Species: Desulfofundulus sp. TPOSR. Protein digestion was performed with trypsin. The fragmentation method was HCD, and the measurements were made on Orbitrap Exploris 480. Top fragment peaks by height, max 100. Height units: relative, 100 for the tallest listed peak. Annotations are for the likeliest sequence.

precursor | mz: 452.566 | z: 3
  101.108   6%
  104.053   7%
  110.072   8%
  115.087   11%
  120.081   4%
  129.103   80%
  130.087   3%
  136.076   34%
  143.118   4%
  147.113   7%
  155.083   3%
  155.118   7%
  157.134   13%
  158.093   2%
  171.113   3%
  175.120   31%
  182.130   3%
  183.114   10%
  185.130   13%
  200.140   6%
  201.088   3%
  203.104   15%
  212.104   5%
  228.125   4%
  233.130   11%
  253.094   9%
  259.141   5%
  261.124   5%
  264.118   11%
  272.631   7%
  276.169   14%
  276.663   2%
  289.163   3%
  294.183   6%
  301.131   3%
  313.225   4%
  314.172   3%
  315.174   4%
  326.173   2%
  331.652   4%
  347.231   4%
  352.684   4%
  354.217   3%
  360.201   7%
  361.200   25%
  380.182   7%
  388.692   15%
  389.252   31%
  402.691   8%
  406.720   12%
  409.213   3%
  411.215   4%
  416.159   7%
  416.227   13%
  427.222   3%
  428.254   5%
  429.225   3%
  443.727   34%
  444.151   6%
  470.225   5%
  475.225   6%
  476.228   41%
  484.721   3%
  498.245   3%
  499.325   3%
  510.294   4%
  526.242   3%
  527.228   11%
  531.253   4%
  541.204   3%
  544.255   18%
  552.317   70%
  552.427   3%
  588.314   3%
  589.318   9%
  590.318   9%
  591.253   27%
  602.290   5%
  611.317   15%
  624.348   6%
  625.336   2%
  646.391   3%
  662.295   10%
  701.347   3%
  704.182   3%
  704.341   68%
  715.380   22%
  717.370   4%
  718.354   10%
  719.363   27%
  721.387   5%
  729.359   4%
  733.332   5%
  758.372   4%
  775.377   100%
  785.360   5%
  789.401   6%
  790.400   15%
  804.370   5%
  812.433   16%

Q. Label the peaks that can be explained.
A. 552.317 [y4] | 136.076 [immonium Y] | 389.252 [y3] | 175.120 [y1] | 715.380 [y5] | 544.255 [b4] | 812.433 [y6] | 276.169 [y2] | 406.720 [y6²⁺] | 527.228 [b4-NH3] | 264.118 [b4-NH3²⁺] | 110.072 [immonium H] | 402.691 [b6²⁺] | 416.159 [int YHD] | 272.631 [b4²⁺] | 101.108 [a1] | 804.370 [b6] | 259.141 [y2-NH3] | 411.215 [b3-H2O] | 429.225 [b3] | 526.242 [b4-H2O] | 158.093 [y1-NH3] | 276.663 [y4²⁺]

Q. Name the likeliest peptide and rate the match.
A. KYHDPYYLTR
Conf.: 99%

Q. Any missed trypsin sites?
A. No cut occurred after K1, so the count is 1.

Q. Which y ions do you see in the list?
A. y1, y2, y3, y4, y5 and y6.

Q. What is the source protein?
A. 4Fe-4S dicluster domain-containing protein (SAMN02745219_00970, A0A1M6DMA9, Desulfofundulus thermosubterraneus), residues 110 to 119.

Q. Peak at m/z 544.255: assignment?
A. The annotation at m/z 544.255 is b4, which stands for the first 4 residues (KYHD), charge 1+.